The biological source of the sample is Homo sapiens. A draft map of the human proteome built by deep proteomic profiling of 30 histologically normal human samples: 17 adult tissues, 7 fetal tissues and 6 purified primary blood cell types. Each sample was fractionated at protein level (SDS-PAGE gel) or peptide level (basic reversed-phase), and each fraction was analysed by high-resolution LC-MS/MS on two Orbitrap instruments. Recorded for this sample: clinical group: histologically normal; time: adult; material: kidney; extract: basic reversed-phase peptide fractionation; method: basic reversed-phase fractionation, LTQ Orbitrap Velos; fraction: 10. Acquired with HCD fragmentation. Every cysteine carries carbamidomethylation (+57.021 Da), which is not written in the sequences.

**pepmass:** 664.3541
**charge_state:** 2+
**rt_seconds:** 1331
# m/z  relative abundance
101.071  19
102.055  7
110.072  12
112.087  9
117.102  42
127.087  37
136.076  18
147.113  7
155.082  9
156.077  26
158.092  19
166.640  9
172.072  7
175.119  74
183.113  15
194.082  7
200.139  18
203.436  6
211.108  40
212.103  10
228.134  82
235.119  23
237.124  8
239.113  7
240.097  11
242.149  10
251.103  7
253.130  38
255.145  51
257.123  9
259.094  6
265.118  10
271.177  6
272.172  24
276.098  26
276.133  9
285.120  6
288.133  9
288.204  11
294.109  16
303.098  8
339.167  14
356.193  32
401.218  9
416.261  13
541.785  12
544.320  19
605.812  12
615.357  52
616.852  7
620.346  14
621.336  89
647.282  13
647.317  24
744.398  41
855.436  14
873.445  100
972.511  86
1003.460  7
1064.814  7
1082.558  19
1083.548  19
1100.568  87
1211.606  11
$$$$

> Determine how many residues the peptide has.
The peptide has 11 residues.

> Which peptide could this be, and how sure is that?
VQQVEEAQQLR
Certainty: confident

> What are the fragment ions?
101.07 [Q immonium], 102.06 [E immonium], 112.09 [R-NH3 immonium], 158.09 [y1-NH3], 175.12 [y1], 200.14 [a2], 211.11 [b2-NH3], 228.13 [b2], 242.15 [int QL], 257.12 [int QQ], 259.09 [int EE], 271.18 [y2-NH3], 288.20 [y2], 339.17 [b3-NH3], 356.19 [b3], 416.26 [y3], 541.79 [y9-H2O 2+], 544.32 [y4], 605.81 [y10-H2O 2+], 615.36 [y5], 744.40 [y6], 855.44 [y7-H2O], 873.45 [y7], 972.51 [y8], 1082.56 [y9-H2O], 1083.55 [y9-NH3], 1100.57 [y9], 1211.61 [y10-NH3]

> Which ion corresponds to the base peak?
m/z 873.445 is assigned as y7, that is, the last 7 residues (EEAQQLR), charge 1+.

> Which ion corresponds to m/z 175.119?
The identity of the m/z 175.119 peak is y1: the last residue (R), charge 1+.

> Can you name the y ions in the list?
y1, y2, y3, y4, y5, y6, y7, y8 and y9.